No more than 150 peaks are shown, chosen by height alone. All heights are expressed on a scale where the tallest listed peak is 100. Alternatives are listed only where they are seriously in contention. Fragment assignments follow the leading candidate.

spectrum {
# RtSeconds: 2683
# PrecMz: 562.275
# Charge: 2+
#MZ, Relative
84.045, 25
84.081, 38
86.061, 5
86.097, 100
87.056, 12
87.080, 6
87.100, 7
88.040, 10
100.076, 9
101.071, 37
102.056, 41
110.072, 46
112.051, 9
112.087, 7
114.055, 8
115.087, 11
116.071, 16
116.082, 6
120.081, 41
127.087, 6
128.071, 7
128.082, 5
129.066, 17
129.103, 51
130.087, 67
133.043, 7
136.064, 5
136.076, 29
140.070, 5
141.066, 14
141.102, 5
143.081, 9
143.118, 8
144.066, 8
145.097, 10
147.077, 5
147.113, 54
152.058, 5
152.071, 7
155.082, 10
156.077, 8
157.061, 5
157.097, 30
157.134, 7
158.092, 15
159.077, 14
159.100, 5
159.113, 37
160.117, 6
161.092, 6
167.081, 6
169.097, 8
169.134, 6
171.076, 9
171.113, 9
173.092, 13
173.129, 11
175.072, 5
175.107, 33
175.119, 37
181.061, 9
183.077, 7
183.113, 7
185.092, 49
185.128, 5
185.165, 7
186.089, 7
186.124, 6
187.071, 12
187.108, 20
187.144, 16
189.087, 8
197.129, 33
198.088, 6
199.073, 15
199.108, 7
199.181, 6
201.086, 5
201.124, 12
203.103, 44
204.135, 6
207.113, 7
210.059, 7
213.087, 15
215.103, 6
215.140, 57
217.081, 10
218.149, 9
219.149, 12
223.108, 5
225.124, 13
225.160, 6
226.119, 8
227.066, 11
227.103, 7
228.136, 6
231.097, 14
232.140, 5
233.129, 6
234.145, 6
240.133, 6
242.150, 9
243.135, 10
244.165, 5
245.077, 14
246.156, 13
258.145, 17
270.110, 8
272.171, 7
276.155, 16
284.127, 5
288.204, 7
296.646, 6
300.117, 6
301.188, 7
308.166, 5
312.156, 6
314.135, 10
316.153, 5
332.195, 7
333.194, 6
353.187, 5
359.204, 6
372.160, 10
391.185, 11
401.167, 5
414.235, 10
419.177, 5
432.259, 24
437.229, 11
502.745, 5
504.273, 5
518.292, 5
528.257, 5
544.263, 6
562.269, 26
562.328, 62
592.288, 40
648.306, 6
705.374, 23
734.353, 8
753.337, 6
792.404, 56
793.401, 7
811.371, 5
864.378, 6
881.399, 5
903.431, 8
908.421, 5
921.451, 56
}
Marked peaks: 175.119 -> y1 +R | 246.156 -> y2 +A | 432.259 -> y4 +SV | 592.288 -> y5 +C[Carbamidomethyl] | 296.646 -> y5++ | 705.374 -> y6 +L | 353.187 -> y6++ | 792.404 -> y7 +S | 921.451 -> y8 +E | 203.103 -> b2 +TT | 419.177 -> b4 +ES | 158.092 -> y1-NH3 | 903.431 -> y8-H2O | 502.745 -> y9-H2O++ | 185.092 -> b2-H2O | 314.135 -> b3-H2O | 401.167 -> b4-H2O | 175.107 -> a2 | 391.185 -> a4 | 240.133 -> internal-SVA-H2O | 258.145 -> internal-SVA | 84.045 -> Imm-E-H2O | 86.097 -> Imm-L/I | 102.056 -> Imm-E | 112.087 -> Imm-R-NH3 | 133.043 -> Imm-C(cam) | 87.100 -> Imm-L/I isotope | 793.401 -> y7 isotope
Assignment: TTESLC[Carbamidomethyl]SVAR
Estimated confidence: 99%
Modifications: carbamidomethylation on C6
Elemental formula: C44H78N14O18S
Calculated mass: 1122.5339 Da
Intensity explained: 31%
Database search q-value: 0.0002
From protein: CABIT domain-containing protein (lin-24, Q17410)
Residues: 93-102
Taxon: Caenorhabditis elegans
Observed mass: 1122.535 Da
Order not fixed by the main ion series: S7-V8

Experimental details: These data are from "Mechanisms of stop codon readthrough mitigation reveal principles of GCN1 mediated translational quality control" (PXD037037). Organisms in this study: Caenorhabditis elegans and Homo sapiens. The peptides result from digestion with trypsin. Instrument: Q Exactive HF, HCD.